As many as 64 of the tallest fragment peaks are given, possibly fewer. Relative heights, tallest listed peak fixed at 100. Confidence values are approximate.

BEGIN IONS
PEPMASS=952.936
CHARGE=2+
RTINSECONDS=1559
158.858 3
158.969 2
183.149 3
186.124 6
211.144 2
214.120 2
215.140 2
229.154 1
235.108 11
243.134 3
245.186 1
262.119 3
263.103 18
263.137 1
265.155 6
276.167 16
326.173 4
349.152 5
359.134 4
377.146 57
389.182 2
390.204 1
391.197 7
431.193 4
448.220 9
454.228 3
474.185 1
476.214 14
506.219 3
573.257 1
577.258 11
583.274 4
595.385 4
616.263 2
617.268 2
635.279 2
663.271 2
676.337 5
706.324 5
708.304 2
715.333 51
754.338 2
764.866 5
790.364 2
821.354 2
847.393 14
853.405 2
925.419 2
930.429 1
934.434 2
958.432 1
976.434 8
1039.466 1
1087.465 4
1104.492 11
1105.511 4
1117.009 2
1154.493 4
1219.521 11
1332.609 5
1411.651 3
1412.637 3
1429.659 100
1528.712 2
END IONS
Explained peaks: internal PL-CO 183.149 | internal NV-CO 186.124 | internal PL 211.144 | internal NV 214.120 | a2 235.108 | internal FN 262.119 | b2 263.103 | y2 276.167 | internal PLD 326.173 | a3 349.152 | b3-H2O 359.134 | b3 377.146 | y3 391.197 | a4 448.220 | internal PLDQ 454.228 | b4 476.214 | y4 506.219 | y5 577.258 | internal PLDQE 583.274 | y13-H2O 2+ 706.324 | y13 2+ 715.333 | y14 2+ 764.866 | y7 790.364 | y8 847.393 | y9-H2O 958.432 | y9 976.434 | y10-NH3 1087.465 | y10 1104.492 | y11 1219.521 | y12 1332.609 | y13-H2O 1411.651 | y13-NH3 1412.637 | y13 1429.659
Peptide: DFNVPLDQEGNVADDTR
Posterior probability: 0.99
Not ruled out: none found
PTMs: none | Theoretical neutral mass: 1903.8548 Da | Bonds covered: 13 of 16 | From protein: Phosphoglycerate kinase (pgk, A0A1M6C497) | Protein positions: 20-36 | Cleavage: one end was not made by the enzyme | Order not fixed by the main ion series: D1-F2, N11-V12, T16-R17

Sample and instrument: Sample conditions: organism: Desulfofundulus kuznetsovii; strain: TPOSR; material: cells; genotype: wild type; treatment: electron donor: lactate (control); dose: 20 mM; time: mid-exponential phase; setting: 55 °C. The peptides result from digestion with trypsin. The spectra come from Orbitrap Exploris 480, and fragmentation was by HCD.